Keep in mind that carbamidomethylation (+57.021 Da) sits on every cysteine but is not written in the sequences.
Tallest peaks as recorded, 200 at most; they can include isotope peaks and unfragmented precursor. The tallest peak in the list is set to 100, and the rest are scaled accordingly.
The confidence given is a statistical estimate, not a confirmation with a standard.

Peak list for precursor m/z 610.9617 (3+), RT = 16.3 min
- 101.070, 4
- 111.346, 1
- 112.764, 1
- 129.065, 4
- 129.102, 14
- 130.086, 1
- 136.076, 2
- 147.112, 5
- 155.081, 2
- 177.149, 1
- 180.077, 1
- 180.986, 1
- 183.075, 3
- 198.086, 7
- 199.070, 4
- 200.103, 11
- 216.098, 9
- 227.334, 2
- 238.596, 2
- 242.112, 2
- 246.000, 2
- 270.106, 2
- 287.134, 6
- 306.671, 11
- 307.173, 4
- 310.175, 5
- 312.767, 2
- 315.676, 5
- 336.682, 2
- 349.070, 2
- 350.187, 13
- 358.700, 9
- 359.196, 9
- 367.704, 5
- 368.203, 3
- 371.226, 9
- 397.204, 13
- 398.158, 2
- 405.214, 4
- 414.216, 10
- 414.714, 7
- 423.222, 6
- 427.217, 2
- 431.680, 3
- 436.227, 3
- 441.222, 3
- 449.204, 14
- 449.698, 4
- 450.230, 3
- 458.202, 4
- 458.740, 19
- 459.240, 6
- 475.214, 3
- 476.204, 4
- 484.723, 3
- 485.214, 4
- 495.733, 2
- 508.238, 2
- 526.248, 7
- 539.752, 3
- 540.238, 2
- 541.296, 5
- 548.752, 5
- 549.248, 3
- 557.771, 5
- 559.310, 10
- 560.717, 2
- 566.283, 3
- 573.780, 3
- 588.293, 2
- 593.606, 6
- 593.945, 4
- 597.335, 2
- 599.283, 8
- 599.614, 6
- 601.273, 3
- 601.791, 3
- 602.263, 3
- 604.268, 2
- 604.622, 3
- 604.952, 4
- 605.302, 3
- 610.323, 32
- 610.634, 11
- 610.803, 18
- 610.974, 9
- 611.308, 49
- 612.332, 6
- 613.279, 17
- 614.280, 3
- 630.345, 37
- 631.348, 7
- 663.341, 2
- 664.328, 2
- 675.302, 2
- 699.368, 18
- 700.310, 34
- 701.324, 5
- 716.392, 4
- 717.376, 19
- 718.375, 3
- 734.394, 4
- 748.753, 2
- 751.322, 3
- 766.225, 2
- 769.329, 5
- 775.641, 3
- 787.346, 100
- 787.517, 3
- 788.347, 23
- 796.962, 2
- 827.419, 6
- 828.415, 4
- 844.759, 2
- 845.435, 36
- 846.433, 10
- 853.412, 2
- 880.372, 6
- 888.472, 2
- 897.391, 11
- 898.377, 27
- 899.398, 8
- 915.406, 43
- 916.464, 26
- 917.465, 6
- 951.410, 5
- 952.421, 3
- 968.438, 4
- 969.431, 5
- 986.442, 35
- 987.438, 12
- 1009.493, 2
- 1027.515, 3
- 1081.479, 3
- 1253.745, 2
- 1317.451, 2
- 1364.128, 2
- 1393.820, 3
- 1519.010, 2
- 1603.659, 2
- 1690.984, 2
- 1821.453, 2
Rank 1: KIESTASQAQSSSESYK (secure, 99%)
PTMs: none | Chemical formula: C75H123N21O32 | Calculated monoisotopic mass: 1829.8643 Da | Share of listed intensity explained: 67% | Backbone bonds with an ion: 13 of 16 | Precursor neutral mass: 1829.863 Da | Stretches of unproven order: K1-E3, S4-T5
Ions assigned: immonium Q = 101.070, y1-H2O = 129.102, y1-NH3 = 130.086, immonium Y = 136.076, y1 = 147.112, int(SQ-H2O) = 198.086, int(QA) = 200.103, int(SQ) = 216.098, int(ASQ) = 287.134, b6-H2O++ = 306.671, b6-H2O++ 13C = 307.173, y2 = 310.175, b6++ = 315.676, b7-H2O++ = 350.187, b7++ = 359.196, b3 = 371.226, y3 = 397.204, b8-H2O++ = 414.216, b8-H2O++ 13C = 414.714, b8++ = 423.222, y8-H2O++ = 449.204, y8-NH3++ = 449.698, b9-NH3++ = 450.230, y8++ = 458.202, b9++ = 458.740, b9++ 13C = 459.240, y9-H2O++ = 484.723, y9-NH3++ = 485.214, y4-H2O = 508.238, y4 = 526.248, b5-H2O = 541.296, y10-H2O++ = 548.752, b11-NH3++ = 557.771, b5 = 559.310, b11++ = 566.283, y11++ = 601.273, y5 = 613.279, y5 13C = 614.280, b6 = 630.345, b6 13C = 631.348, b7-H2O = 699.368, y6 = 700.310, b7 = 717.376, b7 13C = 718.375, y7-H2O = 769.329, y7 = 787.346, y7 13C = 788.347, b8-H2O = 827.419, b8 = 845.435, b8 13C = 846.433, a9 = 888.472, y8-H2O = 897.391, y8-NH3 = 898.377, y8 = 915.406, b9 = 916.464, b9 13C = 917.465, y9-H2O = 968.438, y9 = 986.442, y9 13C = 987.438, b10-NH3 = 1027.515

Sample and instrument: Note that fragmentation was by HCD. The sample consists of synthetic peptides.